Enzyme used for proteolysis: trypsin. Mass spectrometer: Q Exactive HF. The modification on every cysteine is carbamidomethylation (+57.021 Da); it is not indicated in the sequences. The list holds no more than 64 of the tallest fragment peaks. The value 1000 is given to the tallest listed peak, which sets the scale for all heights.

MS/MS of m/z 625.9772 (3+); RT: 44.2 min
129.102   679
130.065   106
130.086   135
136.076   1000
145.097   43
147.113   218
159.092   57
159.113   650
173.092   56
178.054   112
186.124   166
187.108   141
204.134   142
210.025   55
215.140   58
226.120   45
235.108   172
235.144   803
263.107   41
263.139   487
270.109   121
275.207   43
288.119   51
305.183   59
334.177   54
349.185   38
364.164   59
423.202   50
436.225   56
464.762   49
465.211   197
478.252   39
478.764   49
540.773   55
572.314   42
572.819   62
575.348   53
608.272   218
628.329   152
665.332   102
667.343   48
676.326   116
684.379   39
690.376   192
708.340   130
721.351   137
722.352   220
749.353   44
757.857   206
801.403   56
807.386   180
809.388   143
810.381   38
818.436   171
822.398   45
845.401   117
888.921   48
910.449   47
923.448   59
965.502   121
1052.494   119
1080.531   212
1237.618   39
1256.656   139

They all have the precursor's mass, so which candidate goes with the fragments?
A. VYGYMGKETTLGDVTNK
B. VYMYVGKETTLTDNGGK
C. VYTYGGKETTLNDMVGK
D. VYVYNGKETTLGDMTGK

VYVYNGKETTLGDMTGK, option D. b and y ions matched: 6 for A, 5 for B, 5 for C and 15 for D.

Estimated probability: 99%
Ion assignments: 136.076: imm(Y); 235.144: a2; 129.102: y1-18; 263.139: b2; 147.113: y1; 608.272: y6; 757.857: y14^2; 807.386: y15^2; 186.124: y2-18; 204.134: y2; 187.108: y2-17; 721.351: y7; 130.086: y1-17; 1052.494: y10; 676.326: y13^2; 923.448: y9; 305.183: y3; 215.140: internal TL; 436.225: y4; 888.921: y16^2; 822.398: y8; 749.353: y14-17^2; 1237.618: y12